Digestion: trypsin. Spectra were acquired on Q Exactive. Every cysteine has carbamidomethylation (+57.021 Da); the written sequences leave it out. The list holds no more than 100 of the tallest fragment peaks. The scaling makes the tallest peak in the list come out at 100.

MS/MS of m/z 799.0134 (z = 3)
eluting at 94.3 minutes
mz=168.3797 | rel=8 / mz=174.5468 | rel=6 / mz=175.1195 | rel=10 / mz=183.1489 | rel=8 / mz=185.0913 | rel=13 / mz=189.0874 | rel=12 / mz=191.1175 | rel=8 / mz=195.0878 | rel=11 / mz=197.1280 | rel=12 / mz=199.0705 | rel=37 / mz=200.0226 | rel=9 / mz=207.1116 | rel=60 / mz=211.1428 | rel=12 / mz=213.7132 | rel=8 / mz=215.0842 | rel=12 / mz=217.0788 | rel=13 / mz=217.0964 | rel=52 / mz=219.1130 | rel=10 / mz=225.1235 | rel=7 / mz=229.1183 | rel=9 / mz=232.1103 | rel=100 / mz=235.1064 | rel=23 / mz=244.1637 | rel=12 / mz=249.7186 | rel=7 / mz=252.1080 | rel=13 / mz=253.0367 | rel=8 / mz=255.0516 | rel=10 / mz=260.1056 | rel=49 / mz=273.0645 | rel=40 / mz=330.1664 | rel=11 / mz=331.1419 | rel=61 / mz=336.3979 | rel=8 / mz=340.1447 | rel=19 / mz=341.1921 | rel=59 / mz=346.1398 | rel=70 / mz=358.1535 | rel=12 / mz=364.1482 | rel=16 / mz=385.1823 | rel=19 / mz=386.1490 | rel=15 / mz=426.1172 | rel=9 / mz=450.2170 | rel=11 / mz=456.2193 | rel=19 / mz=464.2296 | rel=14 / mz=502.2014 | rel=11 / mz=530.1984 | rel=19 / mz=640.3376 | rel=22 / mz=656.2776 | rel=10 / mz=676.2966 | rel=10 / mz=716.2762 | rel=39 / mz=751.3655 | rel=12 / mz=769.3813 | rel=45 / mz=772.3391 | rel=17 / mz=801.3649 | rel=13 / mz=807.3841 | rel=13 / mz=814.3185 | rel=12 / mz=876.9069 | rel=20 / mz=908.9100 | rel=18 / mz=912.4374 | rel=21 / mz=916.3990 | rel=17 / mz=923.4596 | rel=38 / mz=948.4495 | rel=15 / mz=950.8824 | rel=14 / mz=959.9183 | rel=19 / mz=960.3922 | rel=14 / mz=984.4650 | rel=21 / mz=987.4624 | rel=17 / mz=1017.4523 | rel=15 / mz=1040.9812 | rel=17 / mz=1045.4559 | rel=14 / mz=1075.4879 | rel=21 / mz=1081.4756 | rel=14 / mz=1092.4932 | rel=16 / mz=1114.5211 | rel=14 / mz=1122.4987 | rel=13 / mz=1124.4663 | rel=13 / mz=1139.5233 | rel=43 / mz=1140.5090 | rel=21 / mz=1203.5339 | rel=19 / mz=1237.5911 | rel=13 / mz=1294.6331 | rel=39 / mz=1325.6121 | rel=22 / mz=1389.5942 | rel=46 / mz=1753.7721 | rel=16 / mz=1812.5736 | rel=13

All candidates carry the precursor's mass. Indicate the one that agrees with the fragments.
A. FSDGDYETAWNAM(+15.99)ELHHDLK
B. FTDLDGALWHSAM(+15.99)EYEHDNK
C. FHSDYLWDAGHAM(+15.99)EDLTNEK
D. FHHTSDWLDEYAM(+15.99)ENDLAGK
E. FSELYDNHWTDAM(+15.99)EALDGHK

Answer: E
Matched b and y ion counts: 2 for A, 4 for B, 2 for C, 1 for D and 10 for E.

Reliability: 99%
Peak identities:
* 346.1398 = b3-H2O
* 207.1116 = a2
* 341.1921 = y3
* 217.0964 = b2-H2O
* 1389.5942 = y12
* 769.3813 = y7
* 1139.5233 = y11-CH4SO
* 923.4596 = y9-CH4SO
* 235.1064 = b2
* 1325.6121 = y12-CH4SO
* 640.3376 = y6
* 530.1984 = int(YDNH)
* 1203.5339 = y11
* 456.2193 = y4
* 987.4624 = y9
* 364.1482 = b3
* 950.8824 = y16-H2O++
* 1124.4663 = y19++
* 751.3655 = y7-H2O
* 330.1664 = int(SEL)